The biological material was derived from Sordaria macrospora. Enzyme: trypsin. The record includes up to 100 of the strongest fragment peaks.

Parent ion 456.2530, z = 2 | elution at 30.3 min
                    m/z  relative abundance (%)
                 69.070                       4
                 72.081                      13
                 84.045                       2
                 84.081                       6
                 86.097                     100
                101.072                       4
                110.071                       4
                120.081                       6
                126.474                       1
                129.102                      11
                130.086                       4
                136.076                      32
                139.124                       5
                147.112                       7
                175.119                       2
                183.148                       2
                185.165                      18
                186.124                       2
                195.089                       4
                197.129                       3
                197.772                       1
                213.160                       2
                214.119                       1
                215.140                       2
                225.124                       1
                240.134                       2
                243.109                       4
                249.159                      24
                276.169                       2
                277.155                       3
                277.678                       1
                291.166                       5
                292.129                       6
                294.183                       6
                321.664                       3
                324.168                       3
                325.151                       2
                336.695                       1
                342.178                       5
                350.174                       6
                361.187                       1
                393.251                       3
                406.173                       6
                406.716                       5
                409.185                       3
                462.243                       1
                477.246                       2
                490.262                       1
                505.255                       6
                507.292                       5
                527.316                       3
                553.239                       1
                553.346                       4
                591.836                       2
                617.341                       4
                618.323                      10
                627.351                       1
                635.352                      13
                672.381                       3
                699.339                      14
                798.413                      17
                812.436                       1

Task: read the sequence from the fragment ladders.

The precursor's neutral mass is 910.491 Da, given m/z 456.2530 and charge 2+.

y series, read from the C-terminus, beginning at water plus a proton (19.018):
y1 147.112: +128.094 = K
y2 294.183: +147.071 = F
y3 393.251: +99.068 = V
y4 507.292: +114.041 = N
y5 635.352: +128.060 = Q
y6 798.413: +163.061 = Y
Subtracting the last y ion from MH+: 113.09 = L/I

b series, N-terminal residue first, counted from a proton (1.007):
b2 277.155: +276.148 = a gap that may be L/I + Y (this step gives no order)
b? 618.323: +341.168 = a gap, not read here
Subtract the last b ion from the whole peptide (MH+, less water): 275.17 = a gap that may be F + K (this step gives no order)

The sequence assigned to this spectrum is IYQNVFK, and its computed mass is 910.491 Da. Caveat: nothing in these steps tells L from I.

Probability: 99%
Ions assigned: 72.081 is Imm-V; 84.045 is Imm-Q-NH3; 84.081 is Imm-K-NH3; 86.097 is Imm-L/I; 101.072 is Imm-Q; 120.081 is Imm-F; 129.102 is y_1-H2O; 130.086 is y_1-NH3; 136.076 is Imm-Y; 147.112 is y_1; 186.124 is int. NV-CO; 214.119 is int. NV; 243.109 is int. QN; 249.159 is a_2; 276.169 is y_2-H2O; 277.155 is b_2; 292.129 is int. YQ; 294.183 is y_2; 342.178 is int. QNV; 361.187 is int. NVF; 393.251 is y_3; 406.173 is int. YQN; 490.262 is y_4-NH3; 507.292 is y_4; 618.323 is b_5; 635.352 is y_5; 798.413 is y_6